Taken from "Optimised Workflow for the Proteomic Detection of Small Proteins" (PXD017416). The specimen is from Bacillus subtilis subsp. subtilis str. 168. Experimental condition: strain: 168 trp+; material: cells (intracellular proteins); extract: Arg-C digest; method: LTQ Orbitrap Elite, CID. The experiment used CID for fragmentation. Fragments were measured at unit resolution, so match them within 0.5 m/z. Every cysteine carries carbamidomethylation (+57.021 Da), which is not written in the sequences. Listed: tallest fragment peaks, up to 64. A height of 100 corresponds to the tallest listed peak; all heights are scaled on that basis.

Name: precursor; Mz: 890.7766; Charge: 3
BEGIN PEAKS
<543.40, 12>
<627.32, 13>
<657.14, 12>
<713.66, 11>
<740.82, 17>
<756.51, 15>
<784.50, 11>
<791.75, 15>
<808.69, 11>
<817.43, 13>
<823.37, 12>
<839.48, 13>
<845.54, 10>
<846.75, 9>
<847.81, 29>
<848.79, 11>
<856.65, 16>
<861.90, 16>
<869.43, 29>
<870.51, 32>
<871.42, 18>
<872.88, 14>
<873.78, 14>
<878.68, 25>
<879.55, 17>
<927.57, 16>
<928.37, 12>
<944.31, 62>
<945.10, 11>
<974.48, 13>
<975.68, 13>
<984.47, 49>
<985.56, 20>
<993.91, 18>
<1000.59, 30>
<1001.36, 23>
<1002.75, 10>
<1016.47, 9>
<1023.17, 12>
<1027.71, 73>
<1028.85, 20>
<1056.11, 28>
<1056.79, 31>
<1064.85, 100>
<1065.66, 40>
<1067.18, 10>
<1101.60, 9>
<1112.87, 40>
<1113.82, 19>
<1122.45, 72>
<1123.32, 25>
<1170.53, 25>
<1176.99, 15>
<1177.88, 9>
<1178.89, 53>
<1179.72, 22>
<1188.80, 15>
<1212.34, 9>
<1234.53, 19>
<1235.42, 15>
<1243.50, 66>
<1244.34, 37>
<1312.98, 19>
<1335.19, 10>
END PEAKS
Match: GKELDQLFNSILSLKDLEECYR
Probability: 99%
Runners-up: n/a
Explained intensity: 51%
Bonds covered: 14 of 21
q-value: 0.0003
Taxon: Bacillus subtilis
Order not fixed by the main ion series: G1-K2, N9-I11, S13-L14, E19-R22
Fragment ions: 1064.85 y17++; 1027.71 b9-H2O; 1122.45 y18++; 1243.50 y20++; 944.31 y15++; 1178.89 y19++; 984.47 y7; 1112.87 y8; 870.51 y14++; 1000.59 y16++; 869.43 y6; 985.56 y7 isotope; 1028.85 b9-H2O isotope; 1312.98 y10; 1113.82 y8 isotope; 756.51 y5; 627.32 y4; 657.14 y10++; 543.40 b5; 713.66 y11++; 784.50 b7